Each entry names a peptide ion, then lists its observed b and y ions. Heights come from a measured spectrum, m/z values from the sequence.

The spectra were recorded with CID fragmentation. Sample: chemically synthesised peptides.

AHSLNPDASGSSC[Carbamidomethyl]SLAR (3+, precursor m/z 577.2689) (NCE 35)
175.1190 = 10% "y1"
180.1237 = 1% "y3++"
205.1133 = 1% "b4++"
209.1033 = 12% "b2"
246.1561 = 28% "y2"
262.1348 = 4% "b5++"
296.1353 = 4% "b3"
303.6550 = 12% "y5++"
310.6612 = 3% "b6++"
347.1711 = 22% "y6++"
359.2401 = 16% "y3"
368.1747 = 24% "b7++"
390.6871 = 30% "y7++"
403.6932 = 69% "b8++"
409.2194 = 8% "b4"
419.1978 = 34% "y8++"
446.2722 = 51% "y4"
447.2092 = 86% "b9++"
462.7138 = 58% "y9++"
475.7200 = 65% "b10++"
498.2324 = 20% "y10++"
519.2360 = 88% "b11++"
523.2623 = 54% "b5"
555.7458 = 36% "y11++"
562.7520 = 58% "b12++"
604.2722 = 21% "y12++"
606.3028 = 94% "y5"
620.3151 = 4% "b6"
661.2937 = 6% "y13++"
686.2833 = 23% "b14++"
693.3348 = 100% "y6"
735.3420 = 37% "b7"
742.8254 = 86% "b15++"
761.3517 = 12% "y15++"
778.3439 = 65% "b16++"
780.3669 = 70% "y7"
806.3792 = 52% "b8"
829.8812 = 19% "y16++"
837.3883 = 65% "y8"
893.4112 = 30% "b9"
924.4203 = 29% "y9"
950.4326 = 16% "b10"
995.4575 = 7% "y10"
1037.4647 = 8% "b11"
1110.4844 = 1% "y11"
1124.4967 = 3% "b12"
1207.5372 = 1% "y12"

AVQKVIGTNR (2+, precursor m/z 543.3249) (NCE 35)
171.1128 = 5% "b2"
175.1190 = 2% "y1"
289.1619 = 3% "y2"
299.1714 = 17% "b3"
320.2130 = 1% "b6++"
330.1954 = 1% "y6++"
390.2096 = 8% "y3"
394.2429 = 8% "y7++"
399.2476 = 1% "b8++"
427.2664 = 11% "b4"
447.2310 = 61% "y4"
456.2691 = 1% "b9++"
458.2722 = 18% "y8++"
526.3348 = 50% "b5"
560.3151 = 100% "y5"
639.4188 = 19% "b6"
659.3835 = 85% "y6"
696.4403 = 3% "b7"
787.4785 = 37% "y7"
797.4880 = 1% "b8"
911.5309 = 2% "b9"
915.5370 = 10% "y8"
1014.6055 = 1% "y9"

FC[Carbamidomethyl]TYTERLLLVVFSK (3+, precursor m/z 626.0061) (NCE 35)
191.1103 = 1% "y3++"
234.1448 = 1% "y2"
240.6445 = 1% "y4++"
290.1787 = 1% "y5++"
308.1064 = 9% "b2"
381.2133 = 2% "y3"
403.2627 = 1% "y7++"
409.1540 = 2% "b3"
459.8048 = 1% "y8++"
479.7080 = 1% "b7++"
480.2816 = 4% "y4"
536.2501 = 4% "b8++"
572.2173 = 1% "b4"
579.3501 = 9% "y5"
602.3766 = 2% "y10++"
652.9005 = 4% "y11++"
673.2650 = 1% "b5"
692.4341 = 11% "y6"
698.8683 = 1% "b11++"
734.4321 = 16% "y12++"
748.4025 = 1% "b12++"
784.9560 = 100% "y13++"
802.3076 = 2% "b6"
805.5182 = 2% "y7"
821.9367 = 1% "b13++"
864.9713 = 13% "y14++"
865.4528 = 13% "b14++"
918.6023 = 1% "y8"
958.4088 = 1% "b7"
1071.4928 = 1% "b8"
1074.7034 = 1% "y9"
1184.5769 = 1% "b9"
1297.6609 = 1% "b10"
1304.7937 = 1% "y11"
1396.7294 = 1% "b11"

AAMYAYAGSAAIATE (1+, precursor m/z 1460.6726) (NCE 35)
504.2664 = 1% "y5"
508.2224 = 2% "b5"
662.3356 = 2% "y7"
671.2858 = 4% "b6"
719.3570 = 3% "y8"
742.3229 = 9% "b7"
790.3941 = 2% "y9"
799.3444 = 7% "b8"
886.3763 = 11% "b9"
953.4575 = 4% "y10"
957.4135 = 20% "b10"
1024.4945 = 1% "y11"
1028.4506 = 63% "b11"
1141.5347 = 100% "b12"
1212.5718 = 57% "b13"
1313.6195 = 74% "b14"
1318.5984 = 2% "y13"
1389.6355 = 2% "y14"

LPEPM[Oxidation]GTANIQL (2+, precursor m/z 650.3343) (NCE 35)
211.1441 = 1% "b2"
260.1605 = 6% "y2"
340.1867 = 4% "b3"
373.2445 = 2% "y3"
437.2395 = 1% "b4"
487.2875 = 1% "y4"
558.3246 = 5% "y5"
584.2748 = 100% "b5"
641.2963 = 18% "b6"
659.3723 = 1% "y6"
716.3937 = 1% "y7"
742.3440 = 8% "b7"
813.3811 = 3% "b8"
863.4291 = 1% "y8"
927.4241 = 13% "b9"
960.4819 = 3% "y9"
1040.5081 = 21% "b10"
1168.5667 = 2% "b11"
1186.5773 = 1% "y11"

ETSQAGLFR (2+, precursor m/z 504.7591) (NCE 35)
175.1190 = 12% "y1"
231.0975 = 4% "b2"
282.1686 = 2% "y5++"
318.1296 = 1% "b3"
322.1874 = 100% "y2"
346.1979 = 5% "y6++"
389.7140 = 15% "y7++"
435.2714 = 16% "y3"
440.2378 = 1% "y8++"
446.1881 = 3% "b4"
492.2929 = 87% "y4"
517.2253 = 3% "b5"
563.3300 = 53% "y5"
574.2467 = 1% "b6"
687.3308 = 4% "b7"
691.3886 = 4% "y6"
778.4206 = 15% "y7"
834.3992 = 2% "b8"
879.4683 = 1% "y8"

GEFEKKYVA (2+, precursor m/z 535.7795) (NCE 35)
187.0713 = 9% "b2"
189.1234 = 6% "y2"
296.1423 = 1% "b5++"
334.1397 = 6% "b3"
352.1867 = 2% "y3"
360.1898 = 1% "b6++"
369.2133 = 1% "y6++"
441.7214 = 5% "b7++"
442.7475 = 100% "y7++"
463.1823 = 9% "b4"
480.2816 = 7% "y4"
491.2556 = 82% "b8++"
507.2687 = 6% "y8++"
591.2773 = 2% "b5"
608.3766 = 22% "y5"
719.3723 = 15% "b6"
737.4192 = 11% "y6"
882.4356 = 15% "b7"
884.4876 = 12% "y7"
981.5040 = 1% "b8"

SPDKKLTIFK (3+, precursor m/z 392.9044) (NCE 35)
147.1128 = 11% "y1"
185.0921 = 16% "b2"
204.1363 = 1% "y3++"
254.6601 = 3% "y4++"
278.6581 = 13% "b5++"
294.1812 = 20% "y2"
300.1190 = 44% "b3"
311.2021 = 14% "y5++"
335.2001 = 35% "b6++"
375.2496 = 31% "y6++"
385.7240 = 1% "b7++"
407.2653 = 23% "y3"
428.2140 = 12% "b4"
439.2971 = 99% "y7++"
442.2660 = 13% "b8++"
496.8106 = 100% "y8++"
508.3130 = 52% "y4"
515.8002 = 58% "b9++"
545.3370 = 77% "y9++"
556.3090 = 17% "b5"
621.3970 = 20% "y5"
669.3930 = 3% "b6"
749.4920 = 12% "y6"
770.4407 = 1% "b7"
877.5870 = 1% "y7"
883.5247 = 1% "b8"
992.6139 = 1% "y8"

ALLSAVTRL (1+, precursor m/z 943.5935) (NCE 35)
288.2030 = 2% "y2"
298.2125 = 4% "b3"
385.2445 = 4% "b4"
389.2507 = 5% "y3"
456.2816 = 19% "b5"
488.3191 = 4% "y4"
555.3501 = 20% "b6"
559.3562 = 11% "y5"
646.3882 = 10% "y6"
656.3978 = 9% "b7"
759.4723 = 9% "y7"
812.4988 = 100% "b8"
872.5564 = 3% "y8"

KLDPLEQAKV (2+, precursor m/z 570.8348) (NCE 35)
242.1863 = 5% "b2"
246.1812 = 6% "y2"
284.1787 = 1% "b5++"
317.2183 = 3% "y3"
344.2054 = 1% "y6++"
348.7000 = 1% "b6++"
357.2133 = 61% "b3"
392.7318 = 1% "y7++"
412.7292 = 1% "b7++"
445.2769 = 9% "y4"
448.2478 = 3% "b8++"
450.2453 = 1% "y8++"
454.2660 = 6% "b4"
506.7873 = 1% "y9++"
512.2953 = 17% "b9++"
574.3195 = 1% "y5"
687.4036 = 1% "y6"
696.3926 = 15% "b6"
784.4564 = 100% "y7"
824.4512 = 11% "b7"
895.4883 = 40% "b8"
899.4833 = 25% "y8"
1012.5673 = 19% "y9"
1023.5833 = 2% "b9"

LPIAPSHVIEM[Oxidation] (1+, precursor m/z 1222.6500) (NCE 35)
395.2653 = 1% "b4"
408.1799 = 1% "y3"
492.3181 = 11% "b5"
507.2483 = 1% "y4"
579.3501 = 1% "b6"
644.3073 = 16% "y5"
716.4090 = 20% "b7"
731.3392 = 5% "y6"
815.4774 = 89% "b8"
828.3920 = 54% "y7"
899.4291 = 86% "y8"
928.5615 = 62% "b9"
1012.5132 = 15% "y9"
1057.6040 = 100% "b10"
1109.5659 = 8% "y10"